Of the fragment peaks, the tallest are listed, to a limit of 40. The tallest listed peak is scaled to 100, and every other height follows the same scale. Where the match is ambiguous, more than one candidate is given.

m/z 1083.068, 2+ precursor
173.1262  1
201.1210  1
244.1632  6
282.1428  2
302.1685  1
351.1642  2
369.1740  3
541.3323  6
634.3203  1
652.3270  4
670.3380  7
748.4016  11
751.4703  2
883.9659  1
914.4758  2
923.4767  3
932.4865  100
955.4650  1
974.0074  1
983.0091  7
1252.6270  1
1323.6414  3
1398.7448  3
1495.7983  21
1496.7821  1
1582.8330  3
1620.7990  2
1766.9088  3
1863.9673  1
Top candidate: SLTPPSSPPSSTTSSPLPSLPK - 90%
Chemical formula: C95H157N23O34 | Monoisotopic mass: 2164.1263 Da | Backbone bonds with an ion: 9 of 21 | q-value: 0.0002 | Observed mass: 2164.121 Da
Labelled peaks:
173.1262  1 "a2+"
201.1210  1 "b2+"
244.1632  6 "y2+"
282.1428  2 "internal PPS"
302.1685  1 "b3+"
351.1642  2 "n/a"
369.1740  3 "internal PPSS"
541.3323  6 "y5+"
634.3203  1 "n/a"
652.3270  4 "b7-H2O+"
670.3380  7 "b7+"
748.4016  11 "y15++"
751.4703  2 "y7+"
883.9659  1 "y18++"
914.4758  2 "n/a"
923.4767  3 "y19-H2O++"
932.4865  100 "y19++"
955.4650  1 "n/a"
974.0074  1 "y20-H2O++"
983.0091  7 "y20++"
1252.6270  1 "n/a"
1323.6414  3 "n/a"
1398.7448  3 "y14+"
1495.7983  21 "y15+"
1496.7821  1 "n/a"
1582.8330  3 "y16+"
1620.7990  2 "n/a"
1766.9088  3 "y18+"
1863.9673  1 "y19+"

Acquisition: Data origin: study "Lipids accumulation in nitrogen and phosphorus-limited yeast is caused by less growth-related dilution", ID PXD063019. The study covers Yarrowia lipolytica and Rhodotorula toruloides. Recorded for this sample: strain: IFO0880; material: cells; method: label-free data-dependent acquisition, Orbitrap Fusion Lumos. Digestion: trypsin. Peptide fragmentation: HCD.